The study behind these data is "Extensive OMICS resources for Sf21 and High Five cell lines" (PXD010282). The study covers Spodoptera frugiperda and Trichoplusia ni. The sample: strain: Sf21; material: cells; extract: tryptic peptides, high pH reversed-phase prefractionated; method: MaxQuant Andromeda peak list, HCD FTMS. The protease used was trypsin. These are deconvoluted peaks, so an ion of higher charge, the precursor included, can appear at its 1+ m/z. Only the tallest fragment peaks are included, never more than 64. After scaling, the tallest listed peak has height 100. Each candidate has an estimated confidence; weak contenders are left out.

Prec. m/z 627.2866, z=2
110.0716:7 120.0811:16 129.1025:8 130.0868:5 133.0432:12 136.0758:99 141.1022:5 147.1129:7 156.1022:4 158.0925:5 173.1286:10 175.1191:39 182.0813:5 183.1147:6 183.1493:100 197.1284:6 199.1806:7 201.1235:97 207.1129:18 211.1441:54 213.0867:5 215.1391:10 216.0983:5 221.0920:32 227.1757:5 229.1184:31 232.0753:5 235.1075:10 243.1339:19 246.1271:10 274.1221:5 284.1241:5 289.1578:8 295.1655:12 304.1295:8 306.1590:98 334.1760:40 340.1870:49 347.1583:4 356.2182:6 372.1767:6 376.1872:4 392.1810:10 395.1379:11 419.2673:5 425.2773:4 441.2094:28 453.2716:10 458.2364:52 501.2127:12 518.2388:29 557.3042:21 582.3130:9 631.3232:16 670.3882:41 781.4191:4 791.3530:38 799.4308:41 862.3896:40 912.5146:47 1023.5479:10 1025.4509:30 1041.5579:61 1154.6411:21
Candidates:
- DIYAC(cam)LPDMR (confidence 0.99)
Modifications: carbamidomethylation on C5
Elemental formula: C53H84N14O17S2
Precursor error: +0.5 ppm
Cleavages seen: 7 of 9
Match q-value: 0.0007
Neutral mass: 1252.559 Da
Order not shown by the fragments: D1-I2, P7-D8
Identified fragments:
  136.0758 imm. Y
  306.1590 y2+
  201.1235 a2+
  862.3896 y7+
  175.1191 y1+
  791.3530 y6+
  229.1184 b2+
  1025.4509 y8+
  518.2388 y4+
  631.3232 y5+
  501.2127 y4-NH3+
  133.0432 imm. C(cam)
  395.1379 internal YAC(cam)
  392.1810 b3+
  158.0925 y1-NH3+